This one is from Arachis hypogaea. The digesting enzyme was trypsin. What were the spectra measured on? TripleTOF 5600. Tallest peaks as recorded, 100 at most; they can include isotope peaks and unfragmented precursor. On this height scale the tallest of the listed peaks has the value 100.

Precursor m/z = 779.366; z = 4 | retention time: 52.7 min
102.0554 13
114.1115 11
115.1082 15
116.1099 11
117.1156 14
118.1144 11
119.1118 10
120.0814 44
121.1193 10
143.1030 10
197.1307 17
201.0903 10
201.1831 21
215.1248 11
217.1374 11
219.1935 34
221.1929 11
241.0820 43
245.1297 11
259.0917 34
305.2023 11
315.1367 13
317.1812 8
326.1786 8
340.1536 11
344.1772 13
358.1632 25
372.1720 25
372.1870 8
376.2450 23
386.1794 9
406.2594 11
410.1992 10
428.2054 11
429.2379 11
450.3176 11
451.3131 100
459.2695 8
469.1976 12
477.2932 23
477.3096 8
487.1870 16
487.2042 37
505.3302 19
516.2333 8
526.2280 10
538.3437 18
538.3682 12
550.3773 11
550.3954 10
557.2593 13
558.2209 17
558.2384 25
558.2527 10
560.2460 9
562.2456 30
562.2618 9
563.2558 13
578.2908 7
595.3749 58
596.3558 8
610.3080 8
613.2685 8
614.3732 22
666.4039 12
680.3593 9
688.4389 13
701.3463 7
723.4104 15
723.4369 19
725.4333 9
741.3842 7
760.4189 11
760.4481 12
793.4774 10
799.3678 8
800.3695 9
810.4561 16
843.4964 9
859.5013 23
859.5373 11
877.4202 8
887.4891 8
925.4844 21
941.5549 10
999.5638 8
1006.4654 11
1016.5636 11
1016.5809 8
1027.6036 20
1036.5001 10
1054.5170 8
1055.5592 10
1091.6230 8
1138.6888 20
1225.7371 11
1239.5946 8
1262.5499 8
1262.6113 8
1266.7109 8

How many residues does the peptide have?
The peptide has 27 residues.

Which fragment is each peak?
ion	m/z
y1	451.3131
y2	538.3437
y3	595.3749
y4	666.4039
y5	723.4369
y6	810.4561
y7	925.4844
y8	1054.5170
y10	1239.5946
b2	259.0917
b3	372.1720
b4	487.2042
b5	558.2384
b7	799.3678
y8-H2O	1036.5001
b2-H2O	241.0820
b4-H2O	469.1976
a1	102.0554
a3	344.1772
internal-PTTFD	562.2456
tag reporter	114.1115
tag reporter	115.1082
tag reporter	116.1099
tag reporter	117.1156
tag reporter	118.1144
tag reporter	119.1118
tag reporter	121.1193

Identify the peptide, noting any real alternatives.
1) (ac)-SELDAQIPTTFDPFAEANAEDSGAGSK(itraq8) (prob. 0.99)

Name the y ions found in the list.
y1, y2, y3, y4, y5, y6, y7, y8 and y10.

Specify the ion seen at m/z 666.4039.
m/z 666.4039: y4, the last 4 residues (AGSK), charge 1+.

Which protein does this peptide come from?
SUI1 domain-containing protein (Ahy_A08g040011, A0A445BXW3), residues 2 to 28.

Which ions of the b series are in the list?
b2, b3, b4, b5 and b7.